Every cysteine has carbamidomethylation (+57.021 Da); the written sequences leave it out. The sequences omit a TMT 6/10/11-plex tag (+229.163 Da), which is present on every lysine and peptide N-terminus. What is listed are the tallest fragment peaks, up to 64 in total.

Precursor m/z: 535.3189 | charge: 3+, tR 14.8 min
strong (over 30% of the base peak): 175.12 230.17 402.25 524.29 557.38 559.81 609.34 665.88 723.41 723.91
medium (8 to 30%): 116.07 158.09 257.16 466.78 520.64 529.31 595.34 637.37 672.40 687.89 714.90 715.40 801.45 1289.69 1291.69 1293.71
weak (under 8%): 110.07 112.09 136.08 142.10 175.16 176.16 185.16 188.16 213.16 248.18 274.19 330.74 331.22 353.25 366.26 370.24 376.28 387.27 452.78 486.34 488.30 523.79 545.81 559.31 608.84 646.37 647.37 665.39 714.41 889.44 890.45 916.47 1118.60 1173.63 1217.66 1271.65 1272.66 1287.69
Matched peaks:
- 112.09: imm. R-NH3
- 158.09: y1-NH3
- 175.12: y1
- 185.16: internal VI-CO
- 213.16: internal VI
- 230.17: tag ion
- 257.16: y2-NH3
- 274.19: y2
- 331.22: b1
- 370.24: y3-NH3
- 387.27: y3
- 402.25: b3++
- 466.78: b4++
- 486.34: y4
- 524.29: b5++
- 529.31: precursor-H2O+++
- 557.38: y5
- 559.81: b6++
- 609.34: b7++
- 637.37: y9++
- 665.88: b8++
- 672.40: y6
- 801.45: y7
- 916.47: y8
- 1118.60: b6
Best match: TKDEDAVIVR
How sure: 0.99
PTMs: only the fixed ones
Precursor error: +0.1 ppm
Explained intensity: 60%
Neutral mass: 1602.935 Da

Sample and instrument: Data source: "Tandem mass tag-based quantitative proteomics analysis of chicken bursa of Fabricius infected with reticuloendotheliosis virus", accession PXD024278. The sample material stems from Gallus gallus. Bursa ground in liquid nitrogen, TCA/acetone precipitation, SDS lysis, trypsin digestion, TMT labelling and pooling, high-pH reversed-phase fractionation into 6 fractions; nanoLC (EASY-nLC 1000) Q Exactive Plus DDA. Sample conditions: strain: specific-pathogen-free chicken; material: bursa of Fabricius; fraction: 5. Proteins were subjected to digestion with trypsin. For these measurements the instrument was Q Exactive Plus and fragmentation was done by HCD.